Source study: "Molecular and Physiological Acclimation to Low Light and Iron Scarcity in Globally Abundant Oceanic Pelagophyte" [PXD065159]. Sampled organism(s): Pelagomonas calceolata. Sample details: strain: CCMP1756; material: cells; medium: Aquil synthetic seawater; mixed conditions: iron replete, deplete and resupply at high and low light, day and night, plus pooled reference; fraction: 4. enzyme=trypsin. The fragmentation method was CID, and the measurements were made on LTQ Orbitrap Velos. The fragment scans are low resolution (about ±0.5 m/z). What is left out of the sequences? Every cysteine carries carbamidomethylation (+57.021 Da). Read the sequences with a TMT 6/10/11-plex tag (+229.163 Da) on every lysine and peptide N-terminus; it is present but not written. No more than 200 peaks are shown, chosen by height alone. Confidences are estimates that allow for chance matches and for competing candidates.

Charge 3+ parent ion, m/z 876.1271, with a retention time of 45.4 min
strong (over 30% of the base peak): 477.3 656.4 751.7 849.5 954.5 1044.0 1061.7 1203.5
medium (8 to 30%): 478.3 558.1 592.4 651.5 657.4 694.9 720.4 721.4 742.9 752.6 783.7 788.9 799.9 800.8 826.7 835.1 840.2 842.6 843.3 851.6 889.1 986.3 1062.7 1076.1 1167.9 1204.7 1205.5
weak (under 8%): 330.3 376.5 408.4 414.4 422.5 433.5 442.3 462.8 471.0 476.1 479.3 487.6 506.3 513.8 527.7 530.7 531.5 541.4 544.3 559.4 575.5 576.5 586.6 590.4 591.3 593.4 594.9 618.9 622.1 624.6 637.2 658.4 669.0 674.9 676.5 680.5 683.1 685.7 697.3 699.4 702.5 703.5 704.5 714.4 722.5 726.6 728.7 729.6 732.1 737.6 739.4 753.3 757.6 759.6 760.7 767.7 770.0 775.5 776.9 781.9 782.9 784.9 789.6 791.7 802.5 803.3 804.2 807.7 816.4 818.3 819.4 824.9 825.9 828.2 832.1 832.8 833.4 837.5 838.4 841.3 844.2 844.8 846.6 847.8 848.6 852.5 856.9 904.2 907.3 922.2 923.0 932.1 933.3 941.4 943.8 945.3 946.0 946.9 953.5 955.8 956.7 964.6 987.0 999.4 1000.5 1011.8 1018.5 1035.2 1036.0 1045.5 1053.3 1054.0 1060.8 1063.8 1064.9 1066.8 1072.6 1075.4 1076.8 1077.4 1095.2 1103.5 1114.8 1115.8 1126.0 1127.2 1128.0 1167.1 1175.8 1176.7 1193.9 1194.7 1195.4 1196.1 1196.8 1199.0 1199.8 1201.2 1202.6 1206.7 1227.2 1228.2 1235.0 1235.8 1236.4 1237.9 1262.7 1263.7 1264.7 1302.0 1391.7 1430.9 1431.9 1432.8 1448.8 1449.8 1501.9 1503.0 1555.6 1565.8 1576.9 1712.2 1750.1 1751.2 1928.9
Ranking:
* M[Oxidation]EVDTKGESNPIMQDTK (prob. 0.99)
PTMs: oxidation on M1 | Calculated monoisotopic mass: 2625.3598 Da | Mass error: -0.1 ppm | Bond coverage: 12 of 16 | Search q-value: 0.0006 | Organism: Pelagomonas calceolata | Order not fixed by the main ion series: M1-E2, D4-K6, M13-Q14
Peak identities: 954.5 [y13++ or b13++] | 477.3 [y2+] | 1061.7 [y7+] | 783.7 [b10++] | 720.4 [y4+ or b4+] | 851.6 [y5+] | 1062.7 [y7+ isotope] | 592.4 [y3+] | 1262.7 [y9+] | 1263.7 [y9+ isotope] | 1175.8 [y8+] | 852.5 [y5+ isotope] | 1235.8 [b7+] | 376.5 [y1+] | 726.6 [b9++] | 964.6 [y6+] | 1011.8 [y14++] | 832.1 [b11++] | 833.4 [y5-H2O+] | 593.4 [y3+ isotope] | 1565.8 [b10+] | 506.3 [b2+] | 1176.7 [y8+ isotope] | 1448.8 [y11+]